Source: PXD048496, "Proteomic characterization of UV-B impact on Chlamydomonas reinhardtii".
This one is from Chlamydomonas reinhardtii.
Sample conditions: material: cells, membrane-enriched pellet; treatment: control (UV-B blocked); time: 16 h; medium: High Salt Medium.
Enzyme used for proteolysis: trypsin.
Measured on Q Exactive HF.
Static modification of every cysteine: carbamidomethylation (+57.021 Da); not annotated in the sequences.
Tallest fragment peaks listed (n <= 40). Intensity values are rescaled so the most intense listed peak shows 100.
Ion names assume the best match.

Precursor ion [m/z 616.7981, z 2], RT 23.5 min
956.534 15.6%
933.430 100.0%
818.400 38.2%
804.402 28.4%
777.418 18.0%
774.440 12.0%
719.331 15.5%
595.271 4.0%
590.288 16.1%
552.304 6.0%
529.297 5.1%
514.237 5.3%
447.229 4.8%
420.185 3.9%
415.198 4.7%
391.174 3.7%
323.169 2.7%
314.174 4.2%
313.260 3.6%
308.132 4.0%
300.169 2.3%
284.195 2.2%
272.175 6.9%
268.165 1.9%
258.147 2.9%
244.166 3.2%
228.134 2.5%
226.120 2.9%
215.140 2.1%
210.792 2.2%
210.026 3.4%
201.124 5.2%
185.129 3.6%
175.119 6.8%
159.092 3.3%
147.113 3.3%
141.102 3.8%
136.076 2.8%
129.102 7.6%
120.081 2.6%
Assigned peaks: 175.119 [y1 +R] | 590.288 [y5] | 719.331 [y6 +E] | 818.400 [y7 +V] | 933.430 [y8 +D] | 300.169 [b2 +LW] | 415.198 [b3 +D] | 272.175 [a2] | 159.092 [imm(W)]
Likeliest peptide: LWDVETGQER (0.99)
PTMs: none
Precursor error: -1.4 ppm
Matched intensity: 53%
Backbone bonds with an ion: 5 of 9
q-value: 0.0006
Neutral mass: 1231.582 Da